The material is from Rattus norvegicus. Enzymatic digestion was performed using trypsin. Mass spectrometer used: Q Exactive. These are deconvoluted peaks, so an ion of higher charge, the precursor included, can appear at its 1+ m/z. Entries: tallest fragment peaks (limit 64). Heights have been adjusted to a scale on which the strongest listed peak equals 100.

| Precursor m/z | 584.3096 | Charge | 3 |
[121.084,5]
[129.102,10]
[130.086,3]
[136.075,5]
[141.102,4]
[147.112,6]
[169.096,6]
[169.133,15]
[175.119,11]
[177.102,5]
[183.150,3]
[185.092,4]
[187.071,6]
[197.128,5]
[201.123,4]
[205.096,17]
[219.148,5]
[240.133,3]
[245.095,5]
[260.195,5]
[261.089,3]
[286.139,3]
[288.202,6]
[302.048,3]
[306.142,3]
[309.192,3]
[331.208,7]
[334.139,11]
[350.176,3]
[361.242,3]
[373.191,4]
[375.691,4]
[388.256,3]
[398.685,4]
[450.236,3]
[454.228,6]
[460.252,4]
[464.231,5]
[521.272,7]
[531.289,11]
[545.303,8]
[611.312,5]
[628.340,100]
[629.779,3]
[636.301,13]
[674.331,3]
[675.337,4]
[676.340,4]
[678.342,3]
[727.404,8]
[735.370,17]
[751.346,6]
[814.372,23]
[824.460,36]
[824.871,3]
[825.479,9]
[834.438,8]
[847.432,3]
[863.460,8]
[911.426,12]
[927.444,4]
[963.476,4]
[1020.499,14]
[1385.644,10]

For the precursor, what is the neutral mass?
By the relation M = (m/z − 1.00728) × 3, M is 1749.907 Da.

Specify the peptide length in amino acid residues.
Length: 17 residues.

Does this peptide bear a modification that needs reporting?
Yes, it has oxidation on M2.

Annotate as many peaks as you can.
y1 +R = 175.119; y3 +GV = 331.208; y4 +E = 460.252; y5 +A = 531.289; y6 +P = 628.340; y7 +V = 727.404; y8 +P = 824.460; b2 +PM[Oxidation] = 245.095; b3 +K = 373.191; b7++ = 350.176; b8 +D = 814.372; b9 +L = 927.444; b9++ = 464.231; y6-NH3 = 611.312; b3-CH4SO = 309.192; b8-H2O++ = 398.685; b9-CH4SO = 863.460; internal PA-CO = 141.102; internal PA = 169.096; internal PV-CO = 169.133; internal EG = 187.071; internal PV = 197.128; internal PAA = 240.133; internal EGV = 286.139; internal PAEGV = 454.228

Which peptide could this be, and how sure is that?
PM[Oxidation]KPAASDLPVPAEGVR (fairly high, 95%)

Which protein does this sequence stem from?
Non-muscle caldesmon (Cald1, Q62736), residues 432 to 448.

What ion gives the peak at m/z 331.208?
The annotation at m/z 331.208 is y3, which stands for the last 3 residues (GVR), charge 1+.

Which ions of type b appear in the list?
b2, b3, b7, b8 and b9.